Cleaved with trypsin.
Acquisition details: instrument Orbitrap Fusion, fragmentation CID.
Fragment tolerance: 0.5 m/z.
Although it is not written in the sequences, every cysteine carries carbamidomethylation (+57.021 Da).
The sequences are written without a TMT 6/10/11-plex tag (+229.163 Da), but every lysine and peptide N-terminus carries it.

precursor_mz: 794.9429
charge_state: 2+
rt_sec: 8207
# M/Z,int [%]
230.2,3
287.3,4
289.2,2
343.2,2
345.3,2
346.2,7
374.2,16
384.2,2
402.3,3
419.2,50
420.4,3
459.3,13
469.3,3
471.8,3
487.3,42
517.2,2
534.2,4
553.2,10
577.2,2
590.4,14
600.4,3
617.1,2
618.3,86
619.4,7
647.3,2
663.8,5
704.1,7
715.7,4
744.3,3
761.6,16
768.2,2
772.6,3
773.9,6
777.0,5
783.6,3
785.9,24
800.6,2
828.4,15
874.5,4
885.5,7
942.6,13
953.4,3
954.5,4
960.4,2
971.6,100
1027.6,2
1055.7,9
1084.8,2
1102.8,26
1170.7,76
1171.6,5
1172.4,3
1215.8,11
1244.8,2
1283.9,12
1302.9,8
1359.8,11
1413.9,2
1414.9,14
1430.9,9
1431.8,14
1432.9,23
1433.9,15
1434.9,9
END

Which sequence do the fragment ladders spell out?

The neutral mass is 1587.871 Da for the 2+ precursor at m/z 794.9429.

Beginning at water plus a proton (19.018), read the y ions from the C-terminus:
y(n) 419.2: +400.2 = residues left unassigned
y(n) 534.2: +115.0 = D
y(n) 647.3: +113.1 = L/I
y(n) 761.6: +114.3 = a gap consistent with N, or G + G
y(n) 874.5: +112.9 = L/I
y(n) 971.6: +97.1 = P
y(n) 1102.8: +131.2 = M
y(n) 1215.8: +113.0 = L/I
y(n) 1302.9: +87.1 = S
Gap between the last y ion and the whole peptide (MH+): 286.0 = G with the terminal +229.16

b-ion ladder, read starting at the N-terminus, from a single proton (1.007):
b1 287.3: +286.3 = G with the terminal +229.16
b2 374.2: +86.9 = S
b3 487.3: +113.1 = L/I
b4 618.3: +131.0 = M
b5 715.7: +97.4 = P
b6 828.4: +112.7 = L/I
b7 885.5: +57.1 = G
b8 942.6: +57.1 = G
b9 1055.7: +113.1 = L/I
b10 1170.7: +115.0 = D
b11 1283.9: +113.2 = L/I
b12 1414.9: +131.0 = M
Step from the last b ion to MH+ less water: 156.0 = R

Peptide: GSLMPLGGIDLMR | calculated mass: 1587.868 Da. Note that the steps do not separate L from I.

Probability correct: 99%
Peaks accounted for: 287.3 b1; 289.2 y2-NH3; 346.2 a2; 374.2 b2; 402.3 y3-NH3; 419.2 y3; 420.4 y3 isotope; 459.3 a3; 469.3 b3-H2O; 487.3 b3; 517.2 y4-NH3; 534.2 y4; 590.4 a4; 600.4 b4-H2O; 618.3 b4; 619.4 b4 isotope; 647.3 y5; 715.7 b5; 761.6 y7; 785.9 precursor-H2O^2+; 800.6 a6; 828.4 b6; 874.5 y8; 885.5 b7; 942.6 b8; 954.5 y9-NH3; 971.6 y9; 1055.7 b9; 1084.8 y10-H2O; 1102.8 y10; 1170.7 b10; 1171.6 b10 isotope; 1215.8 y11; 1283.9 b11; 1302.9 y12; 1414.9 b12